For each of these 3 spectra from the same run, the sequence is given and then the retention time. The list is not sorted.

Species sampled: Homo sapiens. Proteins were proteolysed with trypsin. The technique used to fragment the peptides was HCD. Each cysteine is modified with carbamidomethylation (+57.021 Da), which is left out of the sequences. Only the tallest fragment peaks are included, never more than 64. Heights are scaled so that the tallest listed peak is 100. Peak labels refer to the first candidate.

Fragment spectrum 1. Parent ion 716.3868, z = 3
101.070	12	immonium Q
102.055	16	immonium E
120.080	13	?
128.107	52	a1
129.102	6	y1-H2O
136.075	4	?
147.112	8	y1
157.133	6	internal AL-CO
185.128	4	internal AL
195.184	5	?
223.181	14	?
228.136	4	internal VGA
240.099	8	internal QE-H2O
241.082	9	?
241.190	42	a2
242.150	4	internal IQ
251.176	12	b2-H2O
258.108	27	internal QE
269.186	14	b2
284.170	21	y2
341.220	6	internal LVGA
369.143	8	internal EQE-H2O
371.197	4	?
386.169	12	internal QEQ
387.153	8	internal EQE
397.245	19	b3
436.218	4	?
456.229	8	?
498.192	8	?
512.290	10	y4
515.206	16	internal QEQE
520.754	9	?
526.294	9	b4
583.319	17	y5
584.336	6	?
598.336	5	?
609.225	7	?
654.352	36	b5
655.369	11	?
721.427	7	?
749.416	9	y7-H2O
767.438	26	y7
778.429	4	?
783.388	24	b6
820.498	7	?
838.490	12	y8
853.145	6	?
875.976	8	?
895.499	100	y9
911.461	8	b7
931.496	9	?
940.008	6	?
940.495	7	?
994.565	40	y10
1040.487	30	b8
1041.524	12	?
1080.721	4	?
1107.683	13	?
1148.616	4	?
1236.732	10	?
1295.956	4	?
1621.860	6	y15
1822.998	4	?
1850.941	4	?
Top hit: (+42.01)-LIQEQEQELVGALAADLHK, probability 90%
RT (min): 54.8

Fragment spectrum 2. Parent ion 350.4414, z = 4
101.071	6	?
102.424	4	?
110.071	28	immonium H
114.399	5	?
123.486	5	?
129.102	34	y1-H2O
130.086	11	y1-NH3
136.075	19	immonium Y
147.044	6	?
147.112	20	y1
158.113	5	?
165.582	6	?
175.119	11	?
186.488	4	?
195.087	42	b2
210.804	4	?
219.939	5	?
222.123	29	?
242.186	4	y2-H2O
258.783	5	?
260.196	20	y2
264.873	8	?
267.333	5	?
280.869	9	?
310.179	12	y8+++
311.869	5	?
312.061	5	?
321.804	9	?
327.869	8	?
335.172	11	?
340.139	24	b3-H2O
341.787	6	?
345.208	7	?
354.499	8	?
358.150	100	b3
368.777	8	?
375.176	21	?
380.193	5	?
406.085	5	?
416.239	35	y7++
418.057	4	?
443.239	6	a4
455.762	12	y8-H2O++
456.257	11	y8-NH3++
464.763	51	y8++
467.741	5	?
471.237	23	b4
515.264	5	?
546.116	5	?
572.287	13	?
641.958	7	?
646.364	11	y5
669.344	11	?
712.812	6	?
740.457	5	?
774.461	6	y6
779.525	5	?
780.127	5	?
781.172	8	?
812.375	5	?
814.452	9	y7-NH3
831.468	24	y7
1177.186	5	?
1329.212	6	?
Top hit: HGYIPGKN(+0.98)RDLK, probability 99%
RT (min): 14.4

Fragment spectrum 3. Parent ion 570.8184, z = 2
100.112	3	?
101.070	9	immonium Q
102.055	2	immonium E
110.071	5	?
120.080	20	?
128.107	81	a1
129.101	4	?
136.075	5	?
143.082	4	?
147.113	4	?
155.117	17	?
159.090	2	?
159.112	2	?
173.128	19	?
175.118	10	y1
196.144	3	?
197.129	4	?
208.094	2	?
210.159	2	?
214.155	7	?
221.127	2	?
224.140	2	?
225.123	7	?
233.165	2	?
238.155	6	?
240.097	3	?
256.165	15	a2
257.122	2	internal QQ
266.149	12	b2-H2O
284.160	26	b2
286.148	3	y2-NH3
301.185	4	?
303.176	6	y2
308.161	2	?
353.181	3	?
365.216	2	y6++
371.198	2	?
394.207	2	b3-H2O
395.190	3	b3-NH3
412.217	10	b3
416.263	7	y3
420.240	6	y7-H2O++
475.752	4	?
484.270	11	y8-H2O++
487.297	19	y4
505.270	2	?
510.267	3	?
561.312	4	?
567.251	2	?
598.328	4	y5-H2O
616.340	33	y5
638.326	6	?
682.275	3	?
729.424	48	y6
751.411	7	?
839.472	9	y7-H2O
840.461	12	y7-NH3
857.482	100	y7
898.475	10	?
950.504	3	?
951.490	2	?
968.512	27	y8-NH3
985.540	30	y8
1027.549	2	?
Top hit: (+42.01)-IQQLEALQR, probability 99%
RT (min): 35.0